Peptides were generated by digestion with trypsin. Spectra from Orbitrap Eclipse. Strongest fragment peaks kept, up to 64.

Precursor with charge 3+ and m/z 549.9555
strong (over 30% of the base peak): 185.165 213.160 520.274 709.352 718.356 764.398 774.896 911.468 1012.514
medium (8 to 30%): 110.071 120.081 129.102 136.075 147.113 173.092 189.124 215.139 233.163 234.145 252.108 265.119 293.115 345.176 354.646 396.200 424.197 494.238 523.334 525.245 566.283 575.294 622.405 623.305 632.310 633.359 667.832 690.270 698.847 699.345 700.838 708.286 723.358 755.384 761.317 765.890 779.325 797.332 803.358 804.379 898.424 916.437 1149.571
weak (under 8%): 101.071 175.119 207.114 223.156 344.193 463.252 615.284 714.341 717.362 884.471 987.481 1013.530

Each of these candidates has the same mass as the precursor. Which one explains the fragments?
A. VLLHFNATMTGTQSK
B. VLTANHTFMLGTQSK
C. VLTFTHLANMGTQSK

B, VLTANHTFMLGTQSK.

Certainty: 99%
Ions assigned: y1+ +K at 147.113, y2+ +S at 234.145, y4+ +TQ at 463.252, y5+ +G at 520.274, y6+ +L at 633.359, y7+ +M at 764.398, y8+ +F at 911.468, y9+ +T at 1012.514, y10+ +H at 1149.571, y10++ at 575.294, y11++ +N at 632.310, y12++ +A at 667.832, y13++ +T at 718.356, y14++ +L at 774.896, b2+ +VL at 213.160, b8+ at 884.471, y1-H2O+ at 129.102, y3-H2O+ at 344.193, y3-NH3+ at 345.176, y3-NH3++ at 173.092, y10-H2O++ at 566.283, y11-H2O++ at 623.305, y13-H2O++ at 709.352, y14-H2O++ at 765.890, b13-NH3++ at 699.345, a2+ at 185.165, LT internal at 215.139, NH internal at 252.108, TANH internal at 424.197, Imm-Q at 101.071, Imm-H at 110.071, Imm-F at 120.081